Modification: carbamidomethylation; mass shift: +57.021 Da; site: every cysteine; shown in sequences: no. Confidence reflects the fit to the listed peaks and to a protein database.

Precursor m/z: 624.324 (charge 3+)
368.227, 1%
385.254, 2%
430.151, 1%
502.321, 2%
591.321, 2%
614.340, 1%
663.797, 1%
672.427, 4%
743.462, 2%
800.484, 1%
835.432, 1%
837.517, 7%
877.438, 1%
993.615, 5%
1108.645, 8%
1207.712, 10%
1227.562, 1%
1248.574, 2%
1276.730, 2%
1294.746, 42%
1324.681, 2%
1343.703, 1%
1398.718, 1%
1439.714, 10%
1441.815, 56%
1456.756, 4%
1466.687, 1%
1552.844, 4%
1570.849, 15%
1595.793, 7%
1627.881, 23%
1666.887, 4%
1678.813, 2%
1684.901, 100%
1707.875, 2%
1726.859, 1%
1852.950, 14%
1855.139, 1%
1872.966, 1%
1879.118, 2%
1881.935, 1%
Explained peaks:
| m/z | ion |
|---|---|
| 385.25 | y3 +RPI |
| 837.52 | y7 |
| 993.62 | y8 +R |
| 1108.65 | y9 +D |
| 1207.71 | y10 +V |
| 1294.75 | y11 +S |
| 1441.82 | y12 +F |
| 1570.85 | y13 +E |
| 1627.88 | y14 +G |
| 1684.90 | y15 +G |
| 430.15 | b5 |
| 368.23 | y3-17 |
| 1276.73 | y11-18 |
| 1552.84 | y13-18 |
| 1666.89 | y15-18 |
| 1227.56 | b12-17 |
Ranked matches:
- GEGGEFSVDRPIIERPI - very high
Intensity explained: 81%
Bond coverage: 10 of 16
Taxon: Mus musculus
Observed mass: 1869.950 Da
Residues whose order the peaks leave open: G1-E2, P11-E14, R15-I17

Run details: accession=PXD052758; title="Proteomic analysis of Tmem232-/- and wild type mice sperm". The sample was obtained from Mus musculus. Experimental condition: material: sperm from caudal epididymis; time: 8 weeks old; multiplexed genotypes: Tmem232 knockout and wild type. Proteins were proteolysed with trypsin. Instrument for these spectra: timsTOF Pro. Fragment peaks have been charge-reduced to 1+ wherever their charge could be determined.